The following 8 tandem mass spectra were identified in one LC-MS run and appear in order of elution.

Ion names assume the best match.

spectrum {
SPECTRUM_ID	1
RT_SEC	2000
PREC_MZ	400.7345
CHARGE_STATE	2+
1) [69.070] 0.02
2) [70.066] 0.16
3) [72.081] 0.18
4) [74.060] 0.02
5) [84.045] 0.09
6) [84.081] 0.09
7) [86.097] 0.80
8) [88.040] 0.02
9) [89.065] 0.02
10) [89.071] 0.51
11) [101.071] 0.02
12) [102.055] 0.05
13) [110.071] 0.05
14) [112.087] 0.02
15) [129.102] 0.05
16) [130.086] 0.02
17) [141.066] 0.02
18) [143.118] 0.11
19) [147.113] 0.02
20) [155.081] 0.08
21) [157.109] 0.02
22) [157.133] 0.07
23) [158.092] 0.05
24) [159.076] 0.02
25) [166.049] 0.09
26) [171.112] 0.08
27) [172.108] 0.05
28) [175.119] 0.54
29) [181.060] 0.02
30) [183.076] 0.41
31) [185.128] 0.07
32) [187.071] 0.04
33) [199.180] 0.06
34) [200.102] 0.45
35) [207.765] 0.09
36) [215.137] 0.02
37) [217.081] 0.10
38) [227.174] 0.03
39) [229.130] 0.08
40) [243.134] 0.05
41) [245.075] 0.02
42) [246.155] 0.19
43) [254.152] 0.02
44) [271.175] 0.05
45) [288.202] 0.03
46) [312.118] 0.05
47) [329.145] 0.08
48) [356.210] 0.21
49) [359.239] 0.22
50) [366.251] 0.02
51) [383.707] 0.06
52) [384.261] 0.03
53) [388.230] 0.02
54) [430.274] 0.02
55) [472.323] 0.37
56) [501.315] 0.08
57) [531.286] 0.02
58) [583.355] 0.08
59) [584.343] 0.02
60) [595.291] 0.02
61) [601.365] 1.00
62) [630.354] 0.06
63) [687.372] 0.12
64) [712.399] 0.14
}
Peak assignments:
| m/z | ion |
|---|---|
| 175.119 | y1 |
| 246.155 | y2 |
| 359.239 | y3 |
| 472.323 | y4 |
| 601.365 | y5 |
| 200.102 | b2 |
| 329.145 | b3 |
| 157.109 | y1-H2O |
| 158.092 | y1-NH3 |
| 229.130 | y2-NH3 |
| 583.355 | y5-H2O |
| 584.343 | y5-NH3 |
| 712.399 | y6-NH3 |
| 356.210 | y6-H2O^2+ |
| 183.076 | b2-NH3 |
| 312.118 | b3-NH3 |
| 172.108 | a2 |
| 157.133 | IA-CO internal |
| 185.128 | IA internal |
| 199.180 | LI-CO internal |
| 215.137 | EL-CO internal |
| 227.174 | LI internal |
| 243.134 | EL internal |
| 84.045 | E-H2O immonium |
| 86.097 | L/I immonium |
| 101.071 | Q immonium |
| 102.055 | E immonium |
| 112.087 | R-NH3 immonium |
Interpretation: AQELIAR [firm, 99%]
Precursor error: -0.9 ppm

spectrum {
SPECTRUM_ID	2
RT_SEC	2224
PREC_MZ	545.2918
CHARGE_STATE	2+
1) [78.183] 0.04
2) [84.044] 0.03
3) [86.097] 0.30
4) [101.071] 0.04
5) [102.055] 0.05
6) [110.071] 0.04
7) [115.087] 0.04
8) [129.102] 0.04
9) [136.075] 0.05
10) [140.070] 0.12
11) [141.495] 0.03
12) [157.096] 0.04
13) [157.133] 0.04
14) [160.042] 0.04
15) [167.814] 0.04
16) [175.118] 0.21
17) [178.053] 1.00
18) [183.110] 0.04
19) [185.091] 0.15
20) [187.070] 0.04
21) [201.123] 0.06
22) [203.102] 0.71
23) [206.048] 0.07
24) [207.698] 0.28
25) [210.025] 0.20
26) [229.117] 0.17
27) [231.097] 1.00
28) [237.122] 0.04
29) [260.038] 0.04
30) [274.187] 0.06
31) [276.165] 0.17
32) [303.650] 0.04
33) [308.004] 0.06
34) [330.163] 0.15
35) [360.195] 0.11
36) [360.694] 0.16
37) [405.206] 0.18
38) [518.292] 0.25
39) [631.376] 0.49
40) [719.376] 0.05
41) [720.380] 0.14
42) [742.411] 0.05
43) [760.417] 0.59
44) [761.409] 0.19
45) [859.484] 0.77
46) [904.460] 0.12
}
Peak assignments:
| m/z | ion |
|---|---|
| 175.118 | y1 |
| 276.165 | y2 |
| 405.206 | y3 |
| 518.292 | y4 |
| 631.376 | y5 |
| 760.417 | y6 |
| 859.484 | y7 |
| 231.097 | b2 |
| 330.163 | b3 |
| 742.411 | y6-H2O |
| 203.102 | a2 |
| 201.123 | EV-CO internal |
| 229.117 | EV internal |
| 84.044 | E-H2O immonium |
| 86.097 | L/I immonium |
| 102.055 | E immonium |
Interpretation: TEVELLETR [firm, 99%]
Precursor error: -2.1 ppm

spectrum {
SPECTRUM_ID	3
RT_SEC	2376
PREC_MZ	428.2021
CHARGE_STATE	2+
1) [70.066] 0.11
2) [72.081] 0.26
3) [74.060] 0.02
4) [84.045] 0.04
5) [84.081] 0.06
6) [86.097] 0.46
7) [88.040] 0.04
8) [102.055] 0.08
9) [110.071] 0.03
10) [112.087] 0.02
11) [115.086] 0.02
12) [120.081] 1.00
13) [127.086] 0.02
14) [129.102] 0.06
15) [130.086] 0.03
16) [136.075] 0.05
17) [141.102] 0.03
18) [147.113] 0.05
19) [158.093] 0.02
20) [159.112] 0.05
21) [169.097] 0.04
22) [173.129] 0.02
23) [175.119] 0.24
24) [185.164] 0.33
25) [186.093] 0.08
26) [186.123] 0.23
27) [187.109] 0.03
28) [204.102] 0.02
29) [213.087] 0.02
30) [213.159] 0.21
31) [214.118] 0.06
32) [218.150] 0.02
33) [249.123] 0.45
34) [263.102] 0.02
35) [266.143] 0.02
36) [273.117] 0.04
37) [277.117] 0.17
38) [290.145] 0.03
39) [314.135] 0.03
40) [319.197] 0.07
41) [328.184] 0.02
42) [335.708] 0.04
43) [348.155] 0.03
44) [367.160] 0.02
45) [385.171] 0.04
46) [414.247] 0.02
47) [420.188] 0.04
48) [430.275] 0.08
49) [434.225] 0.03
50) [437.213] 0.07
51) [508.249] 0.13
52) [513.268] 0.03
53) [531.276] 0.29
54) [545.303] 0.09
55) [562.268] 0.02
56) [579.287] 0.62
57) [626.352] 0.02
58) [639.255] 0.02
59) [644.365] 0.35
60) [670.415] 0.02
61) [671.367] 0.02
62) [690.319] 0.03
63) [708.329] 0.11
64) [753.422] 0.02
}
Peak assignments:
| m/z | ion |
|---|---|
| 175.119 | y1 |
| 290.145 | y2 |
| 437.213 | y3 |
| 508.249 | y4 |
| 579.287 | y5 |
| 708.329 | y6 |
| 277.117 | b2 |
| 348.155 | b3 |
| 158.093 | y1-NH3 |
| 273.117 | y2-NH3 |
| 420.188 | y3-NH3 |
| 690.319 | y6-H2O |
| 249.123 | a2 |
| 263.102 | FD internal |
| 84.045 | E-H2O immonium |
| 88.040 | D immonium |
| 102.055 | E immonium |
| 112.087 | R-NH3 immonium |
| 120.081 | F immonium |
Interpretation: FEAAFDR [firm, 99%]
Precursor error: -3.1 ppm

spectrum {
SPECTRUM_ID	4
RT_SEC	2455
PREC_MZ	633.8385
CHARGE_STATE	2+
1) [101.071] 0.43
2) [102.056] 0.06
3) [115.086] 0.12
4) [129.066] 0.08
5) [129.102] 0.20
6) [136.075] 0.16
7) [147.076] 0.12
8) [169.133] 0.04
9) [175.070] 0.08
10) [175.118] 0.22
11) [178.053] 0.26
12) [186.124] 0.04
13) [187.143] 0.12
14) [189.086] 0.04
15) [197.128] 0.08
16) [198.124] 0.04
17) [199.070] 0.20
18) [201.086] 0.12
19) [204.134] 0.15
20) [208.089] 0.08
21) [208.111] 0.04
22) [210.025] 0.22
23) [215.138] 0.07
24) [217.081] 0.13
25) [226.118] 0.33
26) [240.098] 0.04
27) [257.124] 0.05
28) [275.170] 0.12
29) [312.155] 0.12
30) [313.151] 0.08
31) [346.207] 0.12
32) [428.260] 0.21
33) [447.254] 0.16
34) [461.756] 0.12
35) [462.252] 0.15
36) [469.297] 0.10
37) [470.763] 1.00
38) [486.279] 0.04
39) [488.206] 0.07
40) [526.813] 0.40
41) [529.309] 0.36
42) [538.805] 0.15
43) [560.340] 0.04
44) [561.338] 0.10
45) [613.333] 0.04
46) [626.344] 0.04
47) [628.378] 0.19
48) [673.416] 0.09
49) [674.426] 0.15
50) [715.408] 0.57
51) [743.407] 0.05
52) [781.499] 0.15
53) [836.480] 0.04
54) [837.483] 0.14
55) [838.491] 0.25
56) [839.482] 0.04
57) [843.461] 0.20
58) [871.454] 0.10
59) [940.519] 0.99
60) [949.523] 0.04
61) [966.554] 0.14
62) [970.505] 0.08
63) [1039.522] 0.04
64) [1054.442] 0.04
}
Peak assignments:
| m/z | ion |
|---|---|
| 204.134 | y2 |
| 275.170 | y3 |
| 346.207 | y4 |
| 447.254 | y5 |
| 560.340 | y6 |
| 673.416 | y7 |
| 836.480 | y8 |
| 175.070 | b2 |
| 129.102 | y1-H2O |
| 186.124 | y2-H2O |
| 147.076 | a2 |
| 101.071 | Q immonium |
| 136.075 | Y immonium |
Interpretation: SSQQYLITAAGK [good, 90%]
Precursor error: +0.7 ppm

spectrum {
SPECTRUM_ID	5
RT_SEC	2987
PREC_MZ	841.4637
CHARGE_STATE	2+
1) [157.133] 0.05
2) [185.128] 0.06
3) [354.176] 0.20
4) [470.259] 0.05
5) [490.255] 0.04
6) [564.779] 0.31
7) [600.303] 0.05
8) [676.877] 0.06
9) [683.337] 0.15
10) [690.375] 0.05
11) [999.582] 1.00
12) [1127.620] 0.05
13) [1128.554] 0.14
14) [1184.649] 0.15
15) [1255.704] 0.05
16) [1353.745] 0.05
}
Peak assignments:
| m/z | ion |
|---|---|
| 490.255 | y4 |
| 690.375 | y6 |
| 999.582 | y9 |
| 1127.620 | y10 |
| 1184.649 | y11 |
| 1255.704 | y12 |
| 676.877 | y13^2+ |
| 683.337 | b7 |
| 354.176 | PAGQ internal |
Interpretation: LTDPAGQPVLTVESVR [good, 90%]
Precursor error: +4.9 ppm

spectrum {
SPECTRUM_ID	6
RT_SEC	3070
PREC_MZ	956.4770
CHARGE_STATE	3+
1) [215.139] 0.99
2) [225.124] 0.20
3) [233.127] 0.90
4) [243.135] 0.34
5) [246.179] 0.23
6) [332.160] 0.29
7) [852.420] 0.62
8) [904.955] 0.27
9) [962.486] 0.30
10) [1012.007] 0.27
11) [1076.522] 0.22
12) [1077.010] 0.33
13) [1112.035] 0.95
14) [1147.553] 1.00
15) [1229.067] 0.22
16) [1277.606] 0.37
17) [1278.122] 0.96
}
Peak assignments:
| m/z | ion |
|---|---|
| 246.179 | y2 |
| 904.955 | y15^2+ |
| 962.486 | y16^2+ |
| 1012.007 | y17^2+ |
| 1076.522 | y18^2+ |
| 1112.035 | y19^2+ |
| 1147.553 | y20^2+ |
| 1229.067 | y21^2+ |
| 1277.606 | y22^2+ |
| 243.135 | b2 |
| 225.124 | b2-H2O |
| 215.139 | a2 |
| 332.160 | APY internal |
Interpretation: EIAPYAAEVDENERYPIEAYNALVK [good, 90%]
Precursor error: +2.3 ppm

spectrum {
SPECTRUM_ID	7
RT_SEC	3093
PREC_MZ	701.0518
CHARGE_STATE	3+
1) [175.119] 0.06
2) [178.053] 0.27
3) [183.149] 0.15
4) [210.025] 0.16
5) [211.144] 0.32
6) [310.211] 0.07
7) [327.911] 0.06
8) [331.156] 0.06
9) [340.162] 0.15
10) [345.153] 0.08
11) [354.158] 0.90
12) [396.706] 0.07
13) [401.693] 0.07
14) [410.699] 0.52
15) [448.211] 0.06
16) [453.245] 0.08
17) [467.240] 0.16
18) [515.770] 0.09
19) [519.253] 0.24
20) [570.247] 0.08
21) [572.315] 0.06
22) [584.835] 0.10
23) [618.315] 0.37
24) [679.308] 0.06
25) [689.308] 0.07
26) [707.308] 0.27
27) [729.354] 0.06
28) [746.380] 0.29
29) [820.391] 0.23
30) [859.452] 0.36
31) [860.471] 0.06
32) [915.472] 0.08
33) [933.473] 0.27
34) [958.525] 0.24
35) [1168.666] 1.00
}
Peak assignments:
| m/z | ion |
|---|---|
| 175.119 | y1 |
| 448.211 | y4 |
| 519.253 | y5 |
| 618.315 | y6 |
| 746.380 | y7 |
| 859.452 | y8 |
| 958.525 | y9 |
| 1168.666 | y11 |
| 584.835 | y11^2+ |
| 340.162 | b3 |
| 570.247 | b5 |
| 707.308 | b6 |
| 354.158 | b6^2+ |
| 820.391 | b7 |
| 410.699 | b7^2+ |
| 933.473 | b8 |
| 467.240 | b8^2+ |
| 515.770 | b9^2+ |
| 572.315 | b10^2+ |
| 729.354 | y7-NH3 |
| 689.308 | b6-H2O |
| 345.153 | b6-H2O^2+ |
| 401.693 | b7-H2O^2+ |
| 915.472 | b8-H2O |
| 183.149 | IP-CO internal |
| 211.144 | IP internal |
| 310.211 | PLV internal |
Interpretation: HTTETHLIPLVLQVATGDR [firm, 99%]
Precursor error: +0.4 ppm

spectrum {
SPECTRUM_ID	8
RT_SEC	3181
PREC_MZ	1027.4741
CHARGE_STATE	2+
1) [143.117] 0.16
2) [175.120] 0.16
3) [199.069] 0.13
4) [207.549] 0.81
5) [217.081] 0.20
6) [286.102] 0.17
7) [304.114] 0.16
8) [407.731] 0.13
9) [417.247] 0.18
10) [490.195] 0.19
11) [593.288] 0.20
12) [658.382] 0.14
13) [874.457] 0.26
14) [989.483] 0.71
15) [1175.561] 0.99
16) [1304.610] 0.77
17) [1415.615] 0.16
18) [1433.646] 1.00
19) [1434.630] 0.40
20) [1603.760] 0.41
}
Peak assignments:
| m/z | ion |
|---|---|
| 175.120 | y1 |
| 417.247 | y3 |
| 658.382 | y6 |
| 874.457 | y8 |
| 989.483 | y9 |
| 1175.561 | y10 |
| 1304.610 | y11 |
| 1433.646 | y12 |
| 1603.760 | y14 |
| 217.081 | b2 |
| 304.114 | b3 |
| 199.069 | b2-H2O |
| 286.102 | b3-H2O |
| 490.195 | b5-H2O |
Interpretation: SESFGIEEWDTDAGLLER [firm, 99%]
Precursor error: +2.9 ppm

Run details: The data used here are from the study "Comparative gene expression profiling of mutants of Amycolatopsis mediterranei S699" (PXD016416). The sample analysed here came from Amycolatopsis mediterranei S699. Experimental condition: material: cells. Cleavage enzyme: trypsin. Instrument of acquisition: Q Exactive.